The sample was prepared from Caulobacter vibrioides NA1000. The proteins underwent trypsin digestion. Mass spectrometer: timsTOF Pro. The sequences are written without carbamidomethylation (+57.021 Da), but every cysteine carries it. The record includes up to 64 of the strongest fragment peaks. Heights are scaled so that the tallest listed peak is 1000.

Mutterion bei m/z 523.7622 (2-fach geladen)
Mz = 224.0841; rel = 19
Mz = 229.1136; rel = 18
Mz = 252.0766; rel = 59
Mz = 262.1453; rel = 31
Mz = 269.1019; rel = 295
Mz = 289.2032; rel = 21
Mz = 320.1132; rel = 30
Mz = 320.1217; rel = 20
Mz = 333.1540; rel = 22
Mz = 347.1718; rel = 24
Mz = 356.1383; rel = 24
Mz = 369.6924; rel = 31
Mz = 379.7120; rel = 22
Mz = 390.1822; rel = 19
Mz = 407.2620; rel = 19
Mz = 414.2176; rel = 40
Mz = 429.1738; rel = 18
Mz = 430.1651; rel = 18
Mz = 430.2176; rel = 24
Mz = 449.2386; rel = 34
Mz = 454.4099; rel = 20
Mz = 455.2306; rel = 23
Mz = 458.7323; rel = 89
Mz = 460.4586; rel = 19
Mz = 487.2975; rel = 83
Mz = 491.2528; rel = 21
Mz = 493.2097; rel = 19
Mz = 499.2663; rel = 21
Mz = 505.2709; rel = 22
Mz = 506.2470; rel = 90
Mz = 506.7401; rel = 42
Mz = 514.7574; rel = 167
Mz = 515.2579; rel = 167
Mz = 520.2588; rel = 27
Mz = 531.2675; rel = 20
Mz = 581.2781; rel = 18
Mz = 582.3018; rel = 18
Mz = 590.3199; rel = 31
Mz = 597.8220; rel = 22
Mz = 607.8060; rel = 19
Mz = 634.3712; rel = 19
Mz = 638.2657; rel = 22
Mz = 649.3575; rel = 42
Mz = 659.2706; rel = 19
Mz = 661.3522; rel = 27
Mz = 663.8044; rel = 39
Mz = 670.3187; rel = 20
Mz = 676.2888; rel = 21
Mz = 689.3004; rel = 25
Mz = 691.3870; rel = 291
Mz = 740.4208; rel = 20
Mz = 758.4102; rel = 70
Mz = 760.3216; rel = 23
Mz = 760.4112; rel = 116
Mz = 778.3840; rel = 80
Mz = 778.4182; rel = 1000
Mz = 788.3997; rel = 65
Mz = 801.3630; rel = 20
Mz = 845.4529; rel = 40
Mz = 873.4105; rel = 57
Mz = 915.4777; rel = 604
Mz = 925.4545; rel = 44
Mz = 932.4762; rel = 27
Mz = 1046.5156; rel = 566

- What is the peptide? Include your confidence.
  MHSGFQALR
P(correct): 0.99

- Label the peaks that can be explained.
  487.30 (y4), 634.37 (y5), 691.39 (y6), 778.42 (y7), 915.48 (y8), 356.14 (b3), 760.41 (y7-H2O), 449.24 (y8-H2O(2+)), 514.76 (parent-H2O(2+)), 1046.52 (parent), 333.15 (int. GFQ), 347.17 (int. FQA), 515.26 (parent-H2O(2+) iso1)